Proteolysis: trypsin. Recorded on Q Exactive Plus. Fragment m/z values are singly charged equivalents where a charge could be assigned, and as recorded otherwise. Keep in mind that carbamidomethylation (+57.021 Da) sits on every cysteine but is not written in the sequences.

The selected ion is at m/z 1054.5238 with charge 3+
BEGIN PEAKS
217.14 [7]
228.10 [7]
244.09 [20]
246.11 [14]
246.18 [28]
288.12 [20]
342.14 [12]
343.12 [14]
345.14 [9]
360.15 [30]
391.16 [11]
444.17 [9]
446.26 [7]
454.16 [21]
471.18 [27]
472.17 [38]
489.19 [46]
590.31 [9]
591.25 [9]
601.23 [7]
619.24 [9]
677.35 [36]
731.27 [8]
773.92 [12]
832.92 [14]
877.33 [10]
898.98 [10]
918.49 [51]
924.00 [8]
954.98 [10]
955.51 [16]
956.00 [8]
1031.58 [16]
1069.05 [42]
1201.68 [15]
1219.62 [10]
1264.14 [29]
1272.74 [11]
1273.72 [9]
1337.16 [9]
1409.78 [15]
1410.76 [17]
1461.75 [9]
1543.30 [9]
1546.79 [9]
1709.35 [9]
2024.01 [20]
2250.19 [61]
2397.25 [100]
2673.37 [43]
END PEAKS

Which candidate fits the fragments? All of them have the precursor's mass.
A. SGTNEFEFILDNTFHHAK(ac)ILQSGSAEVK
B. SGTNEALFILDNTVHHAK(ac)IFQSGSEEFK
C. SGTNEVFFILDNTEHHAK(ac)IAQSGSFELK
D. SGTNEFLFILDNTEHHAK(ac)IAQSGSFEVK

A

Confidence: highly likely, 90%
Fragment ions:
| m/z | ion |
|---|---|
| 246.18 | y2 +VK |
| 446.26 | y4 +AE |
| 590.31 | y6 +GS |
| 677.35 | y7 +S |
| 918.49 | y9 +LQ |
| 1031.58 | y10 +I |
| 1201.68 | y11 +K(ac) |
| 1409.78 | y13 +HA |
| 773.92 | y14²⁺ +H |
| 2024.01 | y18 |
| 1069.05 | y19²⁺ +L |
| 2250.19 | y20 +I |
| 2397.25 | y21 +F |
| 2673.37 | y23 +FE |
| 1337.16 | y23²⁺ |
| 246.11 | b3 +SGT |
| 360.15 | b4 +N |
| 489.19 | b5 +E |
| 228.10 | b3-H2O |
| 342.14 | b4-H2O |
| 343.12 | b4-NH3 |
| 471.18 | b5-H2O |
| 472.17 | b5-NH3 |
| 619.24 | b6-NH3 |
| 244.09 | int NE |
| 288.12 | int SAE |
| 345.14 | int TNE |
| 391.16 | int NEF |